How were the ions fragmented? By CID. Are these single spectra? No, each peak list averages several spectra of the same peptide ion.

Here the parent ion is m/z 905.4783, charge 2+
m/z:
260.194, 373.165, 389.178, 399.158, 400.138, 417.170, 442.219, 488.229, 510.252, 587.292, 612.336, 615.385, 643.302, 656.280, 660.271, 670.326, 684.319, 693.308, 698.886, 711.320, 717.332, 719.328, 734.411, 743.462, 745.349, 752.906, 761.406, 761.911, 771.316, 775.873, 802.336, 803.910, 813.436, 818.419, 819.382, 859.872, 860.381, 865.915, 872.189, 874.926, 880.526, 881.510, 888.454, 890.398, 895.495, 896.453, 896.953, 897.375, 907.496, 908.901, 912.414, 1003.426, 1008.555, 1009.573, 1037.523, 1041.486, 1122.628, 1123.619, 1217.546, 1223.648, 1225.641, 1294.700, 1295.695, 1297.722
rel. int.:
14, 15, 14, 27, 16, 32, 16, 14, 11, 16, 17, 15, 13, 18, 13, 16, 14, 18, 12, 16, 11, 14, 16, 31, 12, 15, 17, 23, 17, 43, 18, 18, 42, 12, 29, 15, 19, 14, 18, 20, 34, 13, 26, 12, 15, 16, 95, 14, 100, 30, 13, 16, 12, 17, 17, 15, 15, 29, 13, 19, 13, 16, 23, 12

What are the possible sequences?
WTEVATNQHQELIIK
Probability: 0.99
Other candidates: none

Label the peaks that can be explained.
896.953 prec-NH3²⁺, 775.873 b13²⁺, 880.526 y7, 417.170 b3, 743.462 y6, 399.158 b3-H2O, 761.911 y13²⁺, 1295.695 y11 isotope, 1223.648 y10, 803.910 y14-NH3²⁺, 802.336 b7, 612.336 y10²⁺, 896.453 prec-H2O²⁺, 1294.700 y11, 587.292 b5, 670.326 b6-H2O, 615.385 y5, 1122.628 y9, 752.906 y13-H2O²⁺, 260.194 y2, 389.178 a3, 719.328 b12²⁺, 912.414 b8-H2O, 1008.555 y8

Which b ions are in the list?
b3, b5, b7, b12 and b13.

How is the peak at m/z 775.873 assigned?
The signal at m/z 775.873 is annotated b13²⁺: the first 13 residues (WTEVATNQHQELI), charge 2+.

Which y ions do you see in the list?
y2, y5, y6, y7, y8, y9, y10, y11 and y13.